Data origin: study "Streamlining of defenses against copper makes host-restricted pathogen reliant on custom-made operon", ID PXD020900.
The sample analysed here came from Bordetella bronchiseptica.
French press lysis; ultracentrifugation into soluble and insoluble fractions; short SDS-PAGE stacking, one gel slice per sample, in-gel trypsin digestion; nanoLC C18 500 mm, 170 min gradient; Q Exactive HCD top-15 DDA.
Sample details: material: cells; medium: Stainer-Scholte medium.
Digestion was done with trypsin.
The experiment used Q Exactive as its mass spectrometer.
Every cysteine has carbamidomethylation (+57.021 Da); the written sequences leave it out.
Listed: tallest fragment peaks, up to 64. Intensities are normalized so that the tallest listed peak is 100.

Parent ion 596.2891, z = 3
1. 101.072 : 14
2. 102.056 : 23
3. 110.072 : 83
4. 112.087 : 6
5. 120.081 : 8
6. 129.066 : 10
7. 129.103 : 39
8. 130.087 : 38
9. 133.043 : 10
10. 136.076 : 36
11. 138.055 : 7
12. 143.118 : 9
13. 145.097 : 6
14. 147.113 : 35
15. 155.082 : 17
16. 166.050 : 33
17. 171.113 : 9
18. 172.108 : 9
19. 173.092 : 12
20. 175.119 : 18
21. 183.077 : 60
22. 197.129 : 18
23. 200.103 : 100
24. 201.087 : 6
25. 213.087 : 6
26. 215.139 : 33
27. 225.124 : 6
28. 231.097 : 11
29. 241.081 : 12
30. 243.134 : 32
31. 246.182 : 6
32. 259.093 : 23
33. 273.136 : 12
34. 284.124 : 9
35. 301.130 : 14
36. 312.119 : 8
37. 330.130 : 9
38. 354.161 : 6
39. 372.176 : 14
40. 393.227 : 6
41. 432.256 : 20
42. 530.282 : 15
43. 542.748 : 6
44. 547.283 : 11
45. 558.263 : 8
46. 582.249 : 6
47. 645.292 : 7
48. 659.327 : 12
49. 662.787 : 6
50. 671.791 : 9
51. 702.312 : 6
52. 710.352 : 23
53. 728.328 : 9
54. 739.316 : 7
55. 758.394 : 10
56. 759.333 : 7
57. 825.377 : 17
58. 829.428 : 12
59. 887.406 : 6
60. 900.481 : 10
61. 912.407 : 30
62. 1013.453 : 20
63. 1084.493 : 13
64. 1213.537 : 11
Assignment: RTDGGASGGQAAVEHFAR - near certain, 99%
Modified residues: none | Elemental formula: C73H115N27O26 | Calculated mass: 1785.8507 Da | Organism: Bordetella bronchiseptica | Precursor neutral mass: 1785.845 Da | Residues the ladder does not order: R1-A6, F16-A17
Interpreted peaks:
101.072  immonium Q
102.056  immonium E
110.072  immonium H
112.087  immonium R-NH3
120.081  immonium F
175.119  y(1)
393.227  y(3)
530.282  y(4)
558.263  b(6)
645.292  b(7)
659.327  y(5)
702.312  b(8)
758.394  y(6)
759.333  b(9)
829.428  y(7)
887.406  b(10)
900.481  y(8)